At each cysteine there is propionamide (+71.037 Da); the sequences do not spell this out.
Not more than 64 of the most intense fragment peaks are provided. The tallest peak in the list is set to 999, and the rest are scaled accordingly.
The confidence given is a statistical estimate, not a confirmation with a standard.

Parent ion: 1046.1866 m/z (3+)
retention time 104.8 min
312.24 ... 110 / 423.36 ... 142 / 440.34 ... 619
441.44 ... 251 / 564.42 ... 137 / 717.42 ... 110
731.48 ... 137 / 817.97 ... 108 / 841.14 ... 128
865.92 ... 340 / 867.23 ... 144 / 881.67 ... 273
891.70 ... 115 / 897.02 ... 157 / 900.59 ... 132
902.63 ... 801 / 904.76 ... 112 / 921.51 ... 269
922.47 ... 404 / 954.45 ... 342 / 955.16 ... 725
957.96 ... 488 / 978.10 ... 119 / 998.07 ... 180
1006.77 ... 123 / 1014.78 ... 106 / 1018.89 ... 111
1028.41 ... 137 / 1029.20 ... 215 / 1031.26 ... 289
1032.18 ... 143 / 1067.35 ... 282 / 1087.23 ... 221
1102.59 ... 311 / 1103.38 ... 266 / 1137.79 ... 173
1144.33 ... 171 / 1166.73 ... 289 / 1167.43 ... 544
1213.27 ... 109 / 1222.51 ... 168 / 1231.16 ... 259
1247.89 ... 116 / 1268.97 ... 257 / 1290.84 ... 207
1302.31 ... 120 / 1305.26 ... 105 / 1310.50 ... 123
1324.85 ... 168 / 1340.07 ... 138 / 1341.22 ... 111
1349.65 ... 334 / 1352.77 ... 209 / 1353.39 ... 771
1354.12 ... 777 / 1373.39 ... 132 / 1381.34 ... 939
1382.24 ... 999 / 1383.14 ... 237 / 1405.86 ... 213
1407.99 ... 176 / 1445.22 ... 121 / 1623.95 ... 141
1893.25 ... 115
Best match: unknown

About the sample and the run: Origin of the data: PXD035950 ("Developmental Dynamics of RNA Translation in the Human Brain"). Species of origin: Homo sapiens. The sample: material: neurons. Proteins were subjected to digestion with trypsin. MS2 spectra: CID, acquired on LTQ Orbitrap Velos. Fragment tolerance: 0.5 m/z.